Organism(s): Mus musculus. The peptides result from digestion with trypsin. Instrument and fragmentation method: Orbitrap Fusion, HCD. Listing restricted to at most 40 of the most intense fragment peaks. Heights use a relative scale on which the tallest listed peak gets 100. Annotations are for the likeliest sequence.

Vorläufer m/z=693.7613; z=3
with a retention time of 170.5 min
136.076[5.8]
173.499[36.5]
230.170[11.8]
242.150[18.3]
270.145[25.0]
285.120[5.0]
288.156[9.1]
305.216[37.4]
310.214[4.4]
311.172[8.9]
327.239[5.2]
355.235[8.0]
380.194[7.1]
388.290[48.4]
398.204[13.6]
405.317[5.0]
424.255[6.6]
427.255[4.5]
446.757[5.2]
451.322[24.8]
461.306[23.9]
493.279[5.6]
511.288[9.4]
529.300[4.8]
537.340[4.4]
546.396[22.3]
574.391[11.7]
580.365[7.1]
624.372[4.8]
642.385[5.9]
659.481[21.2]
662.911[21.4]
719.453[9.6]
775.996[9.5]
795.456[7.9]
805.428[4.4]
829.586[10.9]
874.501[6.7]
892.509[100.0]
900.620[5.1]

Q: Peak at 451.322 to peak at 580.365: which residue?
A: With a residue mass of 129.043, glutamate (E) matches the gap of 129.043.

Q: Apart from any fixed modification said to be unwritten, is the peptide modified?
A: Yep: a TMTpro tag on K9 and a TMTpro tag on K14.

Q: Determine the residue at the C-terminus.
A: K = lysine.

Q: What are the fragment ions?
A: {"y(5)": 892.509, "intact tag": 305.216, "b(3)-H2O": 270.145, "y(1)": 451.322, "internal-LK[+304.2071]": 546.396, "y(6)^2": 662.911, "internal-LLK[+304.2071]": 659.481, "internal-IAG": 242.150, "b(5)-H2O": 398.204, "y(7)^2": 719.453, "y(8)^2": 775.996, "b(6)-H2O": 511.288, "b(3)": 288.156, "internal-IAGL": 355.235, "y(4)": 795.456, "y(2)": 580.365, "y(5)-H2O": 874.501, "b(7)": 642.385, "y(5)^2": 446.757, "b(6)": 529.300, "b(7)-H2O": 624.372}

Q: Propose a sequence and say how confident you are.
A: SSIAGLLLK[+304.2071]PTNEK[+304.2071] - 0.99

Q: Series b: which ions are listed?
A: b3, b6 and b7.

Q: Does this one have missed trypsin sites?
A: There are none.

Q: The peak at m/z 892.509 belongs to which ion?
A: m/z 892.509 is due to y(5), that is, the last 5 residues (PTNEK), charge 1+.